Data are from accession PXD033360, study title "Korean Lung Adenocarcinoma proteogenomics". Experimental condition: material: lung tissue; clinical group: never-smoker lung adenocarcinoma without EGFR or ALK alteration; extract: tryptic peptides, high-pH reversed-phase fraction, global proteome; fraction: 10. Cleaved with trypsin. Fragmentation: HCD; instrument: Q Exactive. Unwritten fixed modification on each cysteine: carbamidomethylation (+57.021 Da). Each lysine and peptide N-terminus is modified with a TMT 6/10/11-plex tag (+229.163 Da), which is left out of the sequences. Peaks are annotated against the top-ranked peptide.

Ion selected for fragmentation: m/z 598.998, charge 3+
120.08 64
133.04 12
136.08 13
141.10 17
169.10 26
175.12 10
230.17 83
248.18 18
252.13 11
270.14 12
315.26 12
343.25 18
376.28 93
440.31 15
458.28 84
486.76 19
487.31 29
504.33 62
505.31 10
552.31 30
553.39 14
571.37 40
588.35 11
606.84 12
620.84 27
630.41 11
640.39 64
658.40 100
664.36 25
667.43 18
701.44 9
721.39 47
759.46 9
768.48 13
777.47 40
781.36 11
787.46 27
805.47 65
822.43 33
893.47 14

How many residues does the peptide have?
A total of 12 residues.

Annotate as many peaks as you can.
{"376.28": "y1 +K", "504.33": "y2 +Q", "664.36": "y3 +C", "721.39": "y4 +G", "822.43": "y5 +T", "893.47": "y6 +A", "343.25": "b1 +L", "458.28": "b2 +N(deam)", "571.37": "b3 +I", "658.40": "b4 +S", "805.47": "b5 +F", "487.31": "y2-NH3", "486.76": "y7-H2O++", "640.39": "b4-H2O", "787.46": "b5-H2O", "315.26": "a1", "630.41": "a4", "777.47": "a5", "141.10": "internal PA-CO", "169.10": "internal PA", "252.13": "internal PAT-H2O", "270.14": "internal PAT", "120.08": "immonium F", "133.04": "immonium C(cam)", "230.17": "cleaved tag"}

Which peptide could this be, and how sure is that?
LN(deam)ISFPATGCQK
Assignment confidence: 0.99
Also possible: n/a